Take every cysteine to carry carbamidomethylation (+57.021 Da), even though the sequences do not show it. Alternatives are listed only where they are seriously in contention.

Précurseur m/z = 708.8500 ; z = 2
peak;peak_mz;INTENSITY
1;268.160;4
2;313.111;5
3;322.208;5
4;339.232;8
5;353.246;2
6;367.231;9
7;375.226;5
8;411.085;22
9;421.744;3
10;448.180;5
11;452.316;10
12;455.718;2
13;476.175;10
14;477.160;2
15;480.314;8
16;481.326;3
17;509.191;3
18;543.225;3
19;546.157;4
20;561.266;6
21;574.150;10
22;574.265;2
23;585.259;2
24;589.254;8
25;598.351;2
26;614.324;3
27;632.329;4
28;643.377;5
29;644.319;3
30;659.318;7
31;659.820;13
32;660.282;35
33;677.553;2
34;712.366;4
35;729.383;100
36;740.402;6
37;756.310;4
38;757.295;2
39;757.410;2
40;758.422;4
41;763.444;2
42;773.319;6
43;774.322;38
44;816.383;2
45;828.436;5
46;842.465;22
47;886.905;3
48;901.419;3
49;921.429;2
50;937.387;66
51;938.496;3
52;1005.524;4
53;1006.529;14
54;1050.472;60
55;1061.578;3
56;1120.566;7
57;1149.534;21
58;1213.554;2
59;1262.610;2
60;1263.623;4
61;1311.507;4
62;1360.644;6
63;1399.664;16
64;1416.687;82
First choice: GPLVIYNPDEDGK
Confidence in the match: 0.99
Molecular formula: C63H97N15O22 | Precursor mass error: -5.5 ppm | Protein's organism: Periconia digitata | Neutral mass: 1415.685 Da
Explained peaks: 268.160 b3+ | 367.231 b4+ | 480.314 b5+ | 643.377 b6+ | 660.282 y6+ | 740.402 b7-NH3+ | 756.310 y7-H2O+ | 757.295 y7-NH3+ | 757.410 b7+ | 774.322 y7+ | 937.387 y8+ | 1050.472 y9+ | 1149.534 y10+ | 1213.554 b11+ | 1262.610 y11+ | 1416.687 parent+

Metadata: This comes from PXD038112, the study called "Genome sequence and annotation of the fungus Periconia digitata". The sample was prepared from Periconia digitata. Experimental condition: strain: Y3 (CNCM I-4278); material: mycelium. For digestion, trypsin was used. Spectra were acquired on timsTOF Pro.